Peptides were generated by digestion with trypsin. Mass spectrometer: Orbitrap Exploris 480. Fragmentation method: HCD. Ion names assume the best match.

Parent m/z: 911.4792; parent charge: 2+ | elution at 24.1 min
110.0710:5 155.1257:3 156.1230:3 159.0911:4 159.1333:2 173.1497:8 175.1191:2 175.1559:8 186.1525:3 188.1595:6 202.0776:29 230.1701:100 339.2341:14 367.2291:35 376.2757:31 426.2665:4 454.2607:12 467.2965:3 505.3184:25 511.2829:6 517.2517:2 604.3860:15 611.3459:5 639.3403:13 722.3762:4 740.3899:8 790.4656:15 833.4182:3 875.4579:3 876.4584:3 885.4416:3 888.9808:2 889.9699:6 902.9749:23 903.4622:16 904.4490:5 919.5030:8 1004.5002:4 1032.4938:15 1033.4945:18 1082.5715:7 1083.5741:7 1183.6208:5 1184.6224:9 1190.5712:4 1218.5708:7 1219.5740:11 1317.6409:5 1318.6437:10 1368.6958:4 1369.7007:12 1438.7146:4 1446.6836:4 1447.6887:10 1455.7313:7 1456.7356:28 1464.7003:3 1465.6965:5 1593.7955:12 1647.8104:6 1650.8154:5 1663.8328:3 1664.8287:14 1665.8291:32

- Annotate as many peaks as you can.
  376.2757 → y1
505.3184 → y2
604.3860 → y3
790.4656 → y4
919.5030 → y5
1082.5715 → y6
1183.6208 → y7
1368.6958 → y9
1455.7313 → y10
367.2291 → b1
454.2607 → b2
511.2829 → b3
639.3403 → b4
740.3899 → b5
1032.4938 → b7
1218.5708 → b8
1317.6409 → b9
1446.6836 → b10
1438.7146 → y10-NH3
722.3762 → b5-H2O
885.4416 → b6-H2O
339.2341 → a1
426.2665 → a2
611.3459 → a4
1004.5002 → a7
1190.5712 → a8
902.9749 → p-NH3++
110.0710 → immonium H
159.0911 → immonium W
230.1701 → whole tag
1033.4945 → b7 isotope
1083.5741 → y6 isotope

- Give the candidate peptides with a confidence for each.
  {"(tmt)-HSGQTYEWVEK(tmt)": "99%"}

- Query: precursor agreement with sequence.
  The theoretical m/z is 911.4804, which gives an error of -1.3 ppm.